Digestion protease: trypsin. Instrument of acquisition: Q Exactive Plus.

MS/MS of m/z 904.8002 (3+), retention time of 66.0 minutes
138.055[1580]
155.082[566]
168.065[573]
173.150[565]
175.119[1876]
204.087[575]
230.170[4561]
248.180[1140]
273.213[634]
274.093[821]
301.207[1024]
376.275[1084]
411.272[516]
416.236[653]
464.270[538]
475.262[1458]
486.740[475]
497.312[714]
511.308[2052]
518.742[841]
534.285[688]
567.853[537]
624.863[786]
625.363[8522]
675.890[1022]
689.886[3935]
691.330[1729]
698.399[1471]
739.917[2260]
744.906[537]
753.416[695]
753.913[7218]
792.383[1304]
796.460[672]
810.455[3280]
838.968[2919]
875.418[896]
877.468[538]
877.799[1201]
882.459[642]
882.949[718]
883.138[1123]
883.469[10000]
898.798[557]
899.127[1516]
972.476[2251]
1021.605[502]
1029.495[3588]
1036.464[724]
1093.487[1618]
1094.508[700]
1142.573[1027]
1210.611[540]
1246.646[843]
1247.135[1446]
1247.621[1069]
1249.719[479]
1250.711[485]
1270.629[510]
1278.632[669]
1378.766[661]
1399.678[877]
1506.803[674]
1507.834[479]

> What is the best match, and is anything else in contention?
  (+229.16)-AYK(+229.16)AELDEQLGPM(+15.99)TSETQAR, probability 0.99

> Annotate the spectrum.
155.082 (int. GP); 175.119 (y1); 230.170 (cleaved tag); 273.213 (a1); 301.207 (b1); 411.272 (b3++); 464.270 (b2); 475.262 (y4); 486.740 (y9-CH4SO++); 511.308 (b5++); 518.742 (y9++); 567.853 (b6++); 625.363 (b7++); 689.886 (b8++); 691.330 (y6); 744.906 (b9-H2O++); 753.913 (b9++); 792.383 (y7); 810.455 (b10++); 838.968 (b11++); 875.418 (y8-CH4SO); 883.469 (precursor-CH4SO+++); 898.798 (precursor-H2O+++); 899.127 (precursor-NH3+++); 972.476 (y9-CH4SO); 1021.605 (b5); 1029.495 (y10-CH4SO); 1036.464 (y9); 1093.487 (y10); 1142.573 (y11-CH4SO); 1249.719 (b7); 1270.629 (y12-CH4SO); 1378.766 (b8); 1399.678 (y13-CH4SO); 1506.803 (b9)

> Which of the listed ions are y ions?
y1, y4, y6, y7, y9 and y10.